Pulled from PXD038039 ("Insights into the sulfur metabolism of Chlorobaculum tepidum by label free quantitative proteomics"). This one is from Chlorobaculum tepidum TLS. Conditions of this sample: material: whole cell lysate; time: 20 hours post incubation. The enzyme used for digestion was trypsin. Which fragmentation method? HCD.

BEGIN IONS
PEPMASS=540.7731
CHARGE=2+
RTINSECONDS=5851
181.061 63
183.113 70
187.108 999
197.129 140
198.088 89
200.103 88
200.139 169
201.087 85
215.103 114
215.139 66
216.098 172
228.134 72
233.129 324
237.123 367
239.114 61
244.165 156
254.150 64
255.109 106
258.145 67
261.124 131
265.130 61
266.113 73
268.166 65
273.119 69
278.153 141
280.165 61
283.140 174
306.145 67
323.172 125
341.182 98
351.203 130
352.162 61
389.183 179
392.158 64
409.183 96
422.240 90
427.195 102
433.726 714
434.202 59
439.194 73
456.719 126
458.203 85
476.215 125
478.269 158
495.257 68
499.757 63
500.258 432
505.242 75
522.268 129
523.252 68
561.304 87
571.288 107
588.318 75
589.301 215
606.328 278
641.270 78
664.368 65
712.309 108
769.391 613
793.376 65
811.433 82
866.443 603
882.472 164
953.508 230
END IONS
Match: DVPYQSLMK - 99%
Error: -0.4 ppm
Matched intensity: 47%
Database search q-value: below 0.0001
Protein's organism: Chlorobaculum tepidum
Measured neutral mass: 1079.532 Da
Peak annotations:
278.153	y2
478.269	y4
606.328	y5
769.391	y6
866.443	y7
433.726	y7^2
215.103	b2
261.124	y2-17
588.318	y5-18
589.301	y5-17
187.108	a2
197.129	int(VP)
198.088	int(QS-18)
216.098	int(QS)
389.183	int(PYQ)
476.215	int(PYQS)
Probably co-isolated: KAAFLEAGFK [z=2] - b2 200.139, y3 351.203, y4 422.240, y6 664.368, y7 811.433, y8 882.472, y9 953.508